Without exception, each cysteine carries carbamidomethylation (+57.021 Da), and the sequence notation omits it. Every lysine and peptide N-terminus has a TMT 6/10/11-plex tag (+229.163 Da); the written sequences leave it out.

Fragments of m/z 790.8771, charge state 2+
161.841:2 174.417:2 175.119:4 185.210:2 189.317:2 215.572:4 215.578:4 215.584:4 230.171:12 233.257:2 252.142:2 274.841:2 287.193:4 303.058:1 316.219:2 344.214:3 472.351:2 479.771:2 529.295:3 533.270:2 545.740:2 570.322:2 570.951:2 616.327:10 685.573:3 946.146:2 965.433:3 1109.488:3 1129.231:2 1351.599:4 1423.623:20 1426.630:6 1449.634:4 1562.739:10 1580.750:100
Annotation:
- 175.12: y1
- 965.43: y11
- 1109.49: y13
- 287.19: b1
- 344.21: b2
- 529.30: b5
- 616.33: b6
- 316.22: a2
- 1580.75: precursor
- 230.17: intact tag
Leading candidate: GGAGGSPGSSSGSGSSR - strong, 90%
PTMs: only the fixed ones
Elemental formula: C57[13C]4H102N21[15N]O27
Monoisotopic mass: 1579.7389 Da
Bond coverage: 6 of 16
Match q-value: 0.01
Protein: Protein phosphatase 1 regulatory subunit 14C (PPP1R14C, Q8TAE6)
Measured neutral mass: 1579.740 Da
Order taken from the database: A3-G4, P7-S16

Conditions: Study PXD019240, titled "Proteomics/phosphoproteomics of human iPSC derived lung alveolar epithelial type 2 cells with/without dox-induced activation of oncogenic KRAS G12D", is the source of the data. The biological material was derived from Homo sapiens. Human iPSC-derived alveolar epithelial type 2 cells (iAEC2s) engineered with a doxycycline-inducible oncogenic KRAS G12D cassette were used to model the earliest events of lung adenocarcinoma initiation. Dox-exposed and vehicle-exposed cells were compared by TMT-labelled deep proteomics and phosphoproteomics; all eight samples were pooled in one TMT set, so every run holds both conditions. Conditions of this sample: strain: iPSC line with NKX2-1 GFP and SFTPC tdTomato reporters; material: iPSC-derived alveolar epithelial type 2 cells; genotype: doxycycline-inducible KRAS G12D in AAVS1; extract: whole proteome; tmt mix: doxycycline vs vehicle. The proteins had been digested by trypsin. Data were collected on Q Exactive HF-X. Fragment peaks have been charge-reduced to 1+ wherever their charge could be determined.